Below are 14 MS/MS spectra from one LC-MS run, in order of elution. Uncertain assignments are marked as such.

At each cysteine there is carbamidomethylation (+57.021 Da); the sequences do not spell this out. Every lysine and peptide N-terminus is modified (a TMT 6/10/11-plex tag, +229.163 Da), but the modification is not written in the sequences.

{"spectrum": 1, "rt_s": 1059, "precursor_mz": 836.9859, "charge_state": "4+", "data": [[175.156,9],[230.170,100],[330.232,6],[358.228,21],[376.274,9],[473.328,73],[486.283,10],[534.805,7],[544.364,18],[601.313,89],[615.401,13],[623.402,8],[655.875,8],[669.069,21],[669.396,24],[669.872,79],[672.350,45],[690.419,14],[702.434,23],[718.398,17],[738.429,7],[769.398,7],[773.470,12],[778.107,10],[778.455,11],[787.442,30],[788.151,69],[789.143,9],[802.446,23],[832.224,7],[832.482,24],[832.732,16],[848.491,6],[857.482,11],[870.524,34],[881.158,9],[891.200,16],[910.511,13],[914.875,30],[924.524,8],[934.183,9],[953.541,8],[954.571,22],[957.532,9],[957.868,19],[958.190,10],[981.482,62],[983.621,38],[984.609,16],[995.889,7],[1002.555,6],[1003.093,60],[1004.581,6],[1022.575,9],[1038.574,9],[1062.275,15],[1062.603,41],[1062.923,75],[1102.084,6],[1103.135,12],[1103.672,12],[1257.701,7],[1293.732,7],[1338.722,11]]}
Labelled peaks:
mz,ion
376.27,y1 +K
473.33,y2 +P
544.36,y3 +A
615.40,y4 +A
702.43,y5 +S
773.47,y6 +A
870.52,y13(2+)
954.57,y15(2+) +PA
1003.09,y16(2+) +P
669.07,y16(3+)
788.15,y17(3+) +K
891.20,y20(3+) +PPD
914.88,y21(3+) +A
358.23,b1 +Q
486.28,b2 +Q
601.31,b3 +D
672.35,b4 +A
769.40,b5 +P
981.48,b7 +PD
669.87,b8(2+) +K
718.40,b9(2+) +P
802.45,b11(2+) +PA
787.44,b16(3+)
857.48,b18(3+) +PL
881.16,b19(3+) +A
957.53,b22(3+) +SAA
330.23,a1
832.22,p-NH3(4+)
623.40,internal-KPPA
230.17,cleaved tag
832.48,p-NH3(4+) M+1
832.73,p-NH3(4+) M+2
957.87,b22(3+) M+1
Leading candidate: QQDAPPDKPPAPSSQKPLASAAPK selected as M+2
Confidence: 99%
Alternatives: nothing close
Mods: only the fixed ones
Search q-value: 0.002
Source protein: Leupaxin (LPXN, A0A3Q3AMV2)

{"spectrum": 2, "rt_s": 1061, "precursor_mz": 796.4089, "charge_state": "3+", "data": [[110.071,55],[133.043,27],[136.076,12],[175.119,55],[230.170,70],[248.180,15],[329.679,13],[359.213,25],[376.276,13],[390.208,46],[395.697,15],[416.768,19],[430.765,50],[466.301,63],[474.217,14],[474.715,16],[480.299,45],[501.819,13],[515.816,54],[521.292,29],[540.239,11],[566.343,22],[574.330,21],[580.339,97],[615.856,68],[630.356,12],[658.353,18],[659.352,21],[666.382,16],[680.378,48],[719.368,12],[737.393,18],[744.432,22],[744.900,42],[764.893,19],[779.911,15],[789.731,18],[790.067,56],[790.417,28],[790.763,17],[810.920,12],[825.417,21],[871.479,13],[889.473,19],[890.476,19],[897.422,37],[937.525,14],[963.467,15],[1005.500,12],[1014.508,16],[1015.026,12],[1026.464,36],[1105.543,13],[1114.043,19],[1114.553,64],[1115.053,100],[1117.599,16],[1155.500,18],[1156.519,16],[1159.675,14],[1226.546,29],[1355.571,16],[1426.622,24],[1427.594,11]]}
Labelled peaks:
mz,ion
175.12,y1 +R
574.33,y5
737.39,y6 +Y
897.42,y7 +C
1026.46,y8 +E
1155.50,y9 +E
1226.55,y10 +A
1426.62,y12 +AE
359.21,b1 +E
430.77,b4(2+) +KGS
480.30,b5(2+) +V
515.82,b6(2+) +A
1159.68,b7 +E
580.34,b7(2+)
615.86,b8(2+) +A
680.38,b9(2+) +E
744.90,b10(2+) +E
963.47,b13(2+) +CYN
789.73,p-H2O(3+)
790.07,p-NH3(3+)
133.04,imm C(cam)
136.08,imm Y
230.17,cleaved tag
Leading candidate: EKGSVAEAEECYNTALR selected as M+2
Confidence: 99%
Alternatives: nothing close
Mods: only the fixed ones
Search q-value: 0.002
Source protein: UDP-N-acetylglucosamine--peptide N-acetylglucosaminyltransferase 110 kDa subunit (OGT, A0A8V0YYY4)

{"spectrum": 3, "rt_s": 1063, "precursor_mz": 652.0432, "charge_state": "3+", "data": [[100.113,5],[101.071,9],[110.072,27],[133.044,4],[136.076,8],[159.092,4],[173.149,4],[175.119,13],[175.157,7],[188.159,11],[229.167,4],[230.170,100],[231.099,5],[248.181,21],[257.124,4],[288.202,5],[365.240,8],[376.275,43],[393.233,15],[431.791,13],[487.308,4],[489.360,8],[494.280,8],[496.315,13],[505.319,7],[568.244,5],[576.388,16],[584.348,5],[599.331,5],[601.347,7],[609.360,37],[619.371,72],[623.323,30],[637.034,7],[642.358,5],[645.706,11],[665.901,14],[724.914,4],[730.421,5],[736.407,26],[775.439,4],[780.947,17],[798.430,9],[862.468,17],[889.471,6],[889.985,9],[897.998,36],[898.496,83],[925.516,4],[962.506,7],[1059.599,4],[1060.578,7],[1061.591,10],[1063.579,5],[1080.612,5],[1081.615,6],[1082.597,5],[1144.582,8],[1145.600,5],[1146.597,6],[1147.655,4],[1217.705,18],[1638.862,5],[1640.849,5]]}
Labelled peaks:
mz,ion
376.28,y1 +K
505.32,y2 +E
431.79,y3(2+) +K
496.32,y4(2+) +E
1217.71,y6 +PE
609.36,y6(2+)
665.90,y7(2+) +L
730.42,y8(2+) +E
780.95,y9(2+) +T
393.23,b1 +Y
494.28,b2 +T
623.32,b3 +E
736.41,b4 +L
962.51,b6 +PE
487.31,y2-H2O
365.24,a1
645.71,p-H2O(3+)
136.08,imm Y
230.17,cleaved tag
Leading candidate: YTELPEEKEK selected as M+1
Confidence: 99%
Alternatives: nothing close
Mods: only the fixed ones
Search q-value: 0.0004
Source protein: Rho guanine nucleotide exchange factor 12 (ARHGEF12, A0A8V1A4M4)

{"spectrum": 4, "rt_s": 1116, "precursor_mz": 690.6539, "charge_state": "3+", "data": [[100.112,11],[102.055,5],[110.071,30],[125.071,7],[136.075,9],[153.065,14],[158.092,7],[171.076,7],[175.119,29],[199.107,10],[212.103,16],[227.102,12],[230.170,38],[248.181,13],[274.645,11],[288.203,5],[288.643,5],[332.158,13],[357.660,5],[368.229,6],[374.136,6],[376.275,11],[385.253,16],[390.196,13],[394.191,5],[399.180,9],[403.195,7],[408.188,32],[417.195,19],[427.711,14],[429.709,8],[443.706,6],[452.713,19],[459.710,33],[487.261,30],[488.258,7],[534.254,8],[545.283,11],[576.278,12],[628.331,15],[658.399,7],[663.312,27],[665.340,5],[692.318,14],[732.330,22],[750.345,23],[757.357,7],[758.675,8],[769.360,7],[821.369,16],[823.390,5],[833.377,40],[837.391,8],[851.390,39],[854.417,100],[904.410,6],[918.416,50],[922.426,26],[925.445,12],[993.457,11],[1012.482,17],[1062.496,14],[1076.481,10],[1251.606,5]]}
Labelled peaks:
mz,ion
175.12,y1 +R
288.20,y2 +I
385.25,y3 +P
545.28,y4 +C
692.32,y5 +M[Oxidation]
821.37,y6 +E
918.42,y7 +P
459.71,y7(2+)
1076.48,y9 +SA
390.20,b1 +C
576.28,b2 +W
663.31,b3 +S
750.35,b4 +S
851.39,b5 +T
922.43,b6 +A
993.46,b7 +A
158.09,y1-NH3
368.23,y3-NH3
854.42,y7-CH4SO
427.71,y7-CH4SO(2+)
1012.48,y9-CH4SO
732.33,b4-H2O
833.38,b5-H2O
904.41,b6-H2O
1062.50,b8-H2O
823.39,a5
199.11,internal-PE-CO
227.10,internal-PE
374.14,internal-PEM[Oxidation]
102.06,imm E
230.17,cleaved tag
Leading candidate: CWSSTAASAPEM[Oxidation]CPIR selected as M+1
Confidence: 99%
Alternatives: nothing close
Mods: oxidation on M12
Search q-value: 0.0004
Source protein: Fibrillin-1 (FBN1, A0A8V0ZDK1)

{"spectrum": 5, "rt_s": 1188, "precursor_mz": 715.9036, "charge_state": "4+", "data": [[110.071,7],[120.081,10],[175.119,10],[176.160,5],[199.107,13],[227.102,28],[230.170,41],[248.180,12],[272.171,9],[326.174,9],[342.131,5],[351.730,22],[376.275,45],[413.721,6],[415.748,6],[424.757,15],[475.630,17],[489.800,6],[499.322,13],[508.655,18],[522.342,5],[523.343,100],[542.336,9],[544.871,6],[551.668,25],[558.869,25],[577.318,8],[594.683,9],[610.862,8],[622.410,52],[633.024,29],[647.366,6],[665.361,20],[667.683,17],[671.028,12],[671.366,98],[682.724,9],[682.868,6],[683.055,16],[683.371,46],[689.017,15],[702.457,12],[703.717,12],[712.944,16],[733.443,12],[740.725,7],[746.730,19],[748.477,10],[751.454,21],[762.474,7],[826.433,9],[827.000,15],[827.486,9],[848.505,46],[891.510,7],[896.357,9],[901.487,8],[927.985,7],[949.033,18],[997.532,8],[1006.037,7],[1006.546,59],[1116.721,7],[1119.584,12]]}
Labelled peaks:
mz,ion
376.28,y1 +K
523.34,y2 +F
622.41,y3 +V
751.45,y4 +E
848.51,y5 +P
424.76,y5(2+)
702.46,b2 +KD
351.73,b2(2+)
1116.72,b4 +GK
558.87,b4(2+)
712.94,b7(2+) +PPN
475.63,b7(3+)
762.47,b8(2+) +V
508.66,b8(3+)
827.00,b9(2+) +E
551.67,b9(3+)
594.68,b10(3+) +E
949.03,b11(2+) +D
633.02,b11(3+)
1006.55,b12(2+) +D
671.37,b12(3+)
703.72,b13(3+) +P
1119.58,b14(2+) +E
746.73,b14(3+)
733.44,y4-H2O
415.75,y5-H2O(2+)
997.53,b12-H2O(2+)
199.11,internal-PE-CO
227.10,internal-PE
342.13,internal-DPE
120.08,imm F
230.17,cleaved tag
Leading candidate: KDGKPPNVEEDDPEVFK selected as M+1
Confidence: 99%
Alternatives: nothing close
Mods: only the fixed ones
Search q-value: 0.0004
Source protein: DnaJ homolog subfamily C member 8 (DNAJC8, F1ND15)

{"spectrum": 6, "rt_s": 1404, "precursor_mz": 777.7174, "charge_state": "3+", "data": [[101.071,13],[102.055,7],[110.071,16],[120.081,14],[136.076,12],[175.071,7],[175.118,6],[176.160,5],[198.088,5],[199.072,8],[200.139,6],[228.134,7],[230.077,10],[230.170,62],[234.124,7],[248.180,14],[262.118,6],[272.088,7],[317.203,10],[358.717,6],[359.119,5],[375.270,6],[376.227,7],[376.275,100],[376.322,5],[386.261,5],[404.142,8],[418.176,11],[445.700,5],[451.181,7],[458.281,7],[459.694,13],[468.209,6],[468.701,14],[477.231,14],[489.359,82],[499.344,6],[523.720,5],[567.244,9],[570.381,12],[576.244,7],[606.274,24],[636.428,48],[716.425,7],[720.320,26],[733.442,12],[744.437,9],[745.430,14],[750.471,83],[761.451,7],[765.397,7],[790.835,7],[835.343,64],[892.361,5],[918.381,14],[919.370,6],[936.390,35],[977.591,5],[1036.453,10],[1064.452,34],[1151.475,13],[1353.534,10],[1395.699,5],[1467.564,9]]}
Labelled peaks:
mz,ion
376.28,y1 +K
489.36,y2 +L
636.43,y3 +F
750.47,y4 +N
977.59,y6 +NI
317.20,b1 +S
477.23,b2 +C
606.27,b3 +E
720.32,b4 +N
835.34,b5 +D
936.39,b6 +T
1064.45,b7 +Q
1151.48,b8 +S
1353.53,b10 +SD
1467.56,b11 +N
733.44,y4-NH3
918.38,b6-H2O
919.37,b6-NH3
1036.45,a7
175.07,internal-SS
200.14,internal-NI-CO
228.13,internal-NI
230.08,internal-ND
234.12,internal-NF-CO
262.12,internal-NF
359.12,internal-END
404.14,internal-SSDN
101.07,imm Q
102.06,imm E
120.08,imm F
230.17,cleaved tag
Leading candidate: SCENDTQSSDNINFLK selected as M+1
Confidence: 99%
Alternatives: nothing close
Mods: only the fixed ones
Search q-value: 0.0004
Source protein: phosphatidylinositol-3,4,5-trisphosphate 5-phosphatase (INPPL1A, A0A8V0X4G9)

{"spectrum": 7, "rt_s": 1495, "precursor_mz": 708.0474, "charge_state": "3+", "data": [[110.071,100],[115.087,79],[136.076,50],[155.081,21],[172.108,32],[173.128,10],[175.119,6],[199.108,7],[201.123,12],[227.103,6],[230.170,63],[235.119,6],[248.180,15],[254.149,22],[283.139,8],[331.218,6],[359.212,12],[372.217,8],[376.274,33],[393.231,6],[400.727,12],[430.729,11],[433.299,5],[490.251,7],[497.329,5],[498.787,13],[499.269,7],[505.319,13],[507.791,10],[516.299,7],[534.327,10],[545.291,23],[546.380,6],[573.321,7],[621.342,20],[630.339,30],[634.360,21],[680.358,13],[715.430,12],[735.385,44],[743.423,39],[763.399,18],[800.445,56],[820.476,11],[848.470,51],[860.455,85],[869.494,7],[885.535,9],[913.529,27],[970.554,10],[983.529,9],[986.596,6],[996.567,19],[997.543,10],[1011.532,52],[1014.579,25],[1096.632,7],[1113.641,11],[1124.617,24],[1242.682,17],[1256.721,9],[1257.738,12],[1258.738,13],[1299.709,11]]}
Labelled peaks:
mz,ion
376.27,y1 +K
505.32,y2 +E
634.36,y3 +E
763.40,y4 +E
860.46,y5 +P
430.73,y5(2+)
393.23,b1 +Y
621.34,b3 +LD
735.39,b4 +N
848.47,b5 +I
1011.53,b6 +Y
1124.62,b7 +L
490.25,y6-H2O(2+)
820.48,a5
199.11,internal-PE-CO
227.10,internal-PE
235.12,internal-HP
110.07,imm H
136.08,imm Y
230.17,cleaved tag
Leading candidate: YLDNIYLHPEEEK selected as M+1
Confidence: 99%
Alternatives: nothing close
Mods: only the fixed ones
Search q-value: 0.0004
Source protein: UBX domain-containing protein 6 (UBXN6, A0A8V1AAH8)

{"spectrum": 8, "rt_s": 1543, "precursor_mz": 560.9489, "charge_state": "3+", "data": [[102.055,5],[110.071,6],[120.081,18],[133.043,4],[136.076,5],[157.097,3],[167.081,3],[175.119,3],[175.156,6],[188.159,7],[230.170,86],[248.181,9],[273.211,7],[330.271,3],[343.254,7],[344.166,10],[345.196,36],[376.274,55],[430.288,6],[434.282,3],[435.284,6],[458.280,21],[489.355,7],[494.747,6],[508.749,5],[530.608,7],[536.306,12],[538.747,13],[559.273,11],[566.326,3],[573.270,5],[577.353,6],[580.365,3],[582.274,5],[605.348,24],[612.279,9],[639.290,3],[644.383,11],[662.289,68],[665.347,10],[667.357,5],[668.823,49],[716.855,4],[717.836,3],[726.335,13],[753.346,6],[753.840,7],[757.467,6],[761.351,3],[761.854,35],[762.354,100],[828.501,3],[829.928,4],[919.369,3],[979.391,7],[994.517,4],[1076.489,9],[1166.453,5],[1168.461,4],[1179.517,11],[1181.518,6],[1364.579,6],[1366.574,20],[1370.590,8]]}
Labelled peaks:
mz,ion
376.27,y1 +K
536.31,y2 +C
665.35,y3 +E
1076.49,y6 +PYE[Cation:Na]
538.75,y6(2+)
612.28,y7(2+) +F
668.82,y8(2+) +L
345.20,b1 +D
458.28,b2 +L
605.35,b3 +F
430.29,a2
577.35,a3
102.06,imm E
120.08,imm F
133.04,imm C(cam)
136.08,imm Y
230.17,cleaved tag
Leading candidate: DLFPYEECK, carrying a sodium ion in place of a proton (+21.982 Da) at an undetermined site
Confidence: 90%
Alternatives: nothing close
Source protein: Heparin binding growth factor (HDGF, A0A8V1AE27)

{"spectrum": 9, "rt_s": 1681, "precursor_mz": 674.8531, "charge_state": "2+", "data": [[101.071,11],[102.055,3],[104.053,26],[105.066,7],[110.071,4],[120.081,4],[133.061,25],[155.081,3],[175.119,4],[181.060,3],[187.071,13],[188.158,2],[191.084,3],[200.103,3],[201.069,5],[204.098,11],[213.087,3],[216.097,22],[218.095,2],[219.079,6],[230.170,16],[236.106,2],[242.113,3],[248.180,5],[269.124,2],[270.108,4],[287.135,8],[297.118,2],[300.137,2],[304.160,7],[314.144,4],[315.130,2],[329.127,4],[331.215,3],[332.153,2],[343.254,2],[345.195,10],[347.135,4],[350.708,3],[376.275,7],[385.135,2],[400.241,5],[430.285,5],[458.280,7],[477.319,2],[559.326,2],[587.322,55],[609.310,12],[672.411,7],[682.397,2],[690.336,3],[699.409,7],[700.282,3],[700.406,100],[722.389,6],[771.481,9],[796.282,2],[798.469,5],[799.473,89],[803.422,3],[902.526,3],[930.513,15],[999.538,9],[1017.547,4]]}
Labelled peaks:
mz,ion
133.06,y1 +N
204.10,y2 +A
332.15,y3 +Q
345.20,b1 +D
458.28,b2 +I
587.32,b3 +E
700.41,b4 +L
799.47,b5 +V
930.51,b6 +M
1017.55,b7 +S
187.07,y2-NH3
314.14,y3-H2O
315.13,y3-NH3
682.40,b4-H2O
999.54,b7-H2O
430.29,a2
559.33,a3
672.41,a4
771.48,a5
191.08,internal-MS-CO
200.10,internal-QA
201.07,internal-MS-H2O
216.10,internal-SQ
219.08,internal-MS
269.12,internal-SQA-H2O
287.14,internal-SQA
329.13,internal-MSQ-H2O
347.14,internal-MSQ
101.07,imm Q
102.06,imm E
104.05,imm M
230.17,cleaved tag
Leading candidate: DIELVMSQAN
Confidence: 99%
Alternatives: nothing close
Mods: only the fixed ones
Mass error: +0.7 ppm
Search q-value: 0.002
Source protein: Nascent polypeptide-associated complex alpha subunit (NACA, A0A8V0ZWP4)

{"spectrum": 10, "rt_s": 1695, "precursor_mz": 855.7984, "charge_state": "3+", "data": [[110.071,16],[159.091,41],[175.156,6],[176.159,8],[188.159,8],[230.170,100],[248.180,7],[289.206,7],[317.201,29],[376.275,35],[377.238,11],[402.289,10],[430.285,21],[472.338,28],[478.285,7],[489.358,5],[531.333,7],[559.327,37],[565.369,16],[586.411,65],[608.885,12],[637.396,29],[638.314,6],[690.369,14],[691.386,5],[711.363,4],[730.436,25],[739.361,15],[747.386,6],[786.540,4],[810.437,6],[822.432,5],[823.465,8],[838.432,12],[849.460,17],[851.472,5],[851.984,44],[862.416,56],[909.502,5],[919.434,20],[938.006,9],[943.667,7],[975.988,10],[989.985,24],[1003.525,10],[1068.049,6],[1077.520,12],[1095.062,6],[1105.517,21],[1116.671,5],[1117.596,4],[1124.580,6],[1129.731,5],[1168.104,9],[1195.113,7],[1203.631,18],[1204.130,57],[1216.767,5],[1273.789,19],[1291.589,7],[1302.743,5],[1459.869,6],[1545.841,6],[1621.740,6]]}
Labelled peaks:
mz,ion
376.28,y1 +K
489.36,y2 +L
586.41,y3 +P
943.67,y4 +K
472.34,y4(2+)
1129.73,y6 +GE
565.37,y6(2+)
1216.77,y7 +S
608.89,y7(2+)
1273.79,y8 +G
637.40,y8(2+)
1459.87,y9 +W
730.44,y9(2+)
851.98,y11(2+) +GW
909.50,y12(2+) +D
938.01,y13(2+) +G
1003.53,y14(2+) +M
1068.05,y15(2+) +E
1124.58,y16(2+) +I
317.20,b1 +S
430.29,b2 +I
559.33,b3 +E
690.37,b4 +M
747.39,b5 +G
862.42,b6 +D
919.43,b7 +G
1105.52,b8 +W
1291.59,b9 +W
989.99,b14(2+)
1095.06,b16(2+) +PL
289.21,a1
402.29,a2
531.33,a3
1077.52,a8
849.46,p-H2O(3+)
159.09,imm W
230.17,cleaved tag
Leading candidate: SIEMGDGWWGSGEKPLK selected as M+1
Confidence: 99%
Alternatives: nothing close
Mods: only the fixed ones
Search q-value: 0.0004
Source protein: Epoxide hydrolase 1 (EPHX1L, E1C7F4)

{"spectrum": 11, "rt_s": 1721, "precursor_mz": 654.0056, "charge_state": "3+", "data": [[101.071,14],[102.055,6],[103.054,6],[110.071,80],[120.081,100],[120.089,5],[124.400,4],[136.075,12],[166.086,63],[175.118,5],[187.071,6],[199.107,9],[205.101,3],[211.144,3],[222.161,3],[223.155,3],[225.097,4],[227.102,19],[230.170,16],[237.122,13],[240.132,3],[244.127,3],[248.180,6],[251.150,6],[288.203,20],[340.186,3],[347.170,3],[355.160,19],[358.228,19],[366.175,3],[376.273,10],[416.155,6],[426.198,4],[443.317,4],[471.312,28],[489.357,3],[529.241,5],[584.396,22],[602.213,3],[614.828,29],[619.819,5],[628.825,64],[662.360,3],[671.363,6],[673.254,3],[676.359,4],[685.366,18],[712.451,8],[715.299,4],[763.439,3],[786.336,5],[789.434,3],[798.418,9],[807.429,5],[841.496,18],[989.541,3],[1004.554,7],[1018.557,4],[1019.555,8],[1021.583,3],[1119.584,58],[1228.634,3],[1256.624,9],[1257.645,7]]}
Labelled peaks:
mz,ion
166.09,y1 +F
237.12,y2 +A
358.23,b1 +Q
471.31,b2 +I
584.40,b3 +L
712.45,b5 +AG
841.50,b6 +E
1004.55,b7 +Y
1119.58,b8 +D
628.83,b9(2+) +H
685.37,b10(2+) +L
798.42,b12(2+) +PE
347.17,y3-H2O
619.82,b9-H2O(2+)
676.36,b10-H2O(2+)
443.32,a2
187.07,internal-GE
199.11,internal-PE-CO
211.14,internal-LP
223.16,internal-HL-CO
227.10,internal-PE
251.15,internal-HL
340.19,internal-LPE
355.16,internal-PEQ
366.18,internal-DHL
416.16,internal-YDH
426.20,internal-PEQA
529.24,internal-YDHL
101.07,imm Q
102.06,imm E
110.07,imm H
120.08,imm F
136.08,imm Y
230.17,cleaved tag
Leading candidate: QILAGEYDHLPEQAF
Confidence: 99%
Alternatives: nothing close
Mods: only the fixed ones
Mass error: +0.5 ppm
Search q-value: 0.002

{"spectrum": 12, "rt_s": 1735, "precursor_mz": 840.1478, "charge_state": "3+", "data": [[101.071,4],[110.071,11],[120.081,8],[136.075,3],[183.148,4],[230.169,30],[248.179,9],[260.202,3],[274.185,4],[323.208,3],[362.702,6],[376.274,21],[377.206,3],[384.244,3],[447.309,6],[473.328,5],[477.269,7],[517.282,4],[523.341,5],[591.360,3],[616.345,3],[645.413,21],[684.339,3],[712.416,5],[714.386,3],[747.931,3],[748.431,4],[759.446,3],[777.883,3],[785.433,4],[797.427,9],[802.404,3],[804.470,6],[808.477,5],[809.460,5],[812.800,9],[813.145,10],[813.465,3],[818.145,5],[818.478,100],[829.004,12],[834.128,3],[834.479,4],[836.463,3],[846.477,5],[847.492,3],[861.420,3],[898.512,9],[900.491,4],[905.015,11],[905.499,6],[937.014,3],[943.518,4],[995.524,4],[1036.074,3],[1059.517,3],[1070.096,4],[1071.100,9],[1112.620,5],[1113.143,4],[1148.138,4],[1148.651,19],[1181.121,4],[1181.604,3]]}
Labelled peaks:
mz,ion
376.27,y1 +K
447.31,y2 +A
645.41,y4 +PT
323.21,y4(2+)
759.45,y5 +N
846.48,y6 +S
829.00,y13(2+)
943.52,y15(2+) +ND
1071.10,y18(2+) +AAI
377.21,b1 +M[Oxidation]
861.42,b6
836.46,b13(2+)
937.01,b15(2+) +SN
1036.07,b17(2+) +PT
384.24,b2-CH4SO
797.43,b6-CH4SO
818.48,p-CH4SO(3+)
834.13,p-NH3(3+)
120.08,imm F
230.17,cleaved tag
Leading candidate: M[Oxidation]AAINDRPIIFALSNPTAK selected as M+1
Confidence: 70%
Alternatives: nothing close

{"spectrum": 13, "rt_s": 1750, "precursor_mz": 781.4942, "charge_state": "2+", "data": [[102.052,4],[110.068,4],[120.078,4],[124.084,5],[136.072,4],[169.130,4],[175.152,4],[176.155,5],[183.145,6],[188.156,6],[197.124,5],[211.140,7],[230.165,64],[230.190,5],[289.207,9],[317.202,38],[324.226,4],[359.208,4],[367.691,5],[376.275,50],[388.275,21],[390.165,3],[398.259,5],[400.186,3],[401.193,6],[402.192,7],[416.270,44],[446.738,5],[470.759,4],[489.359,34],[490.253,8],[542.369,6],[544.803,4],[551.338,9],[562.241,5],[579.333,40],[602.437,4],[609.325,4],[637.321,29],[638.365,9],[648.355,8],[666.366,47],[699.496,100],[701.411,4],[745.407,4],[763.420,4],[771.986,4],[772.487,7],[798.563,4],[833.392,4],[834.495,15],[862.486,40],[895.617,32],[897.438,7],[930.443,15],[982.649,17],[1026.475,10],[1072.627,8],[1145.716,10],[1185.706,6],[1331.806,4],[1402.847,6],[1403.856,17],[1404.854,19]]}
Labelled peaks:
mz,ion
376.28,y1 +K
489.36,y2 +L
699.50,y4 +PI
798.56,y5 +V
895.62,y6 +P
982.65,y7 +S
1145.72,y8 +Y
317.20,b1 +S
416.27,b2 +V
579.33,b3 +Y
666.37,b4 +S
763.42,b5 +P
862.49,b6 +V
1072.63,b8 +PI
1185.71,b9 +L
398.26,b2-H2O
648.36,b4-H2O
745.41,b5-H2O
289.21,a1
388.28,a2
551.34,a3
834.50,a6
771.99,p-H2O(2+)
324.23,internal-PIL
772.49,p-H2O(2+) M+1
Leading candidate: SVYSPVPILK selected as M+1
Confidence: 99%
Alternatives: nothing close
Mods: only the fixed ones
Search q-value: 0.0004

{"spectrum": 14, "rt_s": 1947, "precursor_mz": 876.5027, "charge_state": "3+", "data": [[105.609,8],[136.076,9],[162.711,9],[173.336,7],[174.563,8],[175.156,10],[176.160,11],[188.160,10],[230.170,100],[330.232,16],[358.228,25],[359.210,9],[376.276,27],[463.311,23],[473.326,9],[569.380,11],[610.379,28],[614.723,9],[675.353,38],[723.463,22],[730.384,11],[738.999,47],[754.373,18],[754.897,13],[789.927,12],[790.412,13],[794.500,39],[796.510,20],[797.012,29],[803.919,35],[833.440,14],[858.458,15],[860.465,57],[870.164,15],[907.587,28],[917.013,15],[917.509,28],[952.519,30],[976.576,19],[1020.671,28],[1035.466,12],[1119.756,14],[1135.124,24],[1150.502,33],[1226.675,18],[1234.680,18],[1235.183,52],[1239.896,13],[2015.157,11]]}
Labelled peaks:
mz,ion
376.28,y1 +K
463.31,y2 +S
610.38,y3 +F
723.46,y4 +L
794.50,y5 +A
907.59,y6 +I
1020.67,y7 +L
739.00,y9(2+) +KV
796.51,y10(2+) +D
976.58,y14(2+)
1135.12,y17(2+) +TTD
358.23,b1 +Q
675.35,b4 +TTD
1035.47,b8
1150.50,b9 +D
754.37,b10(2+) +K
803.92,b11(2+) +V
860.47,b12(2+) +L
917.01,b13(2+) +I
952.52,b14(2+) +A
330.23,a1
870.16,p-H2O(3+)
230.17,cleaved tag
797.01,y10(2+) M+1
917.51,b13(2+) M+1
Leading candidate: QTTDSASDDKVLIALFSK selected as M+1
Confidence: 99%
Alternatives: nothing close
Mods: only the fixed ones
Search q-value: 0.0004
Source protein: Plexin-B2 (PLXNB2, A0A8V0X4N3)

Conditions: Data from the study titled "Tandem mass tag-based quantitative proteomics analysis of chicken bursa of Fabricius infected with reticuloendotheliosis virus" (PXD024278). Species: Gallus gallus. Experimental condition: strain: specific-pathogen-free chicken; material: bursa of Fabricius; fraction: 5. The proteins underwent trypsin digestion. How were the spectra acquired? On Q Exactive Plus, using HCD.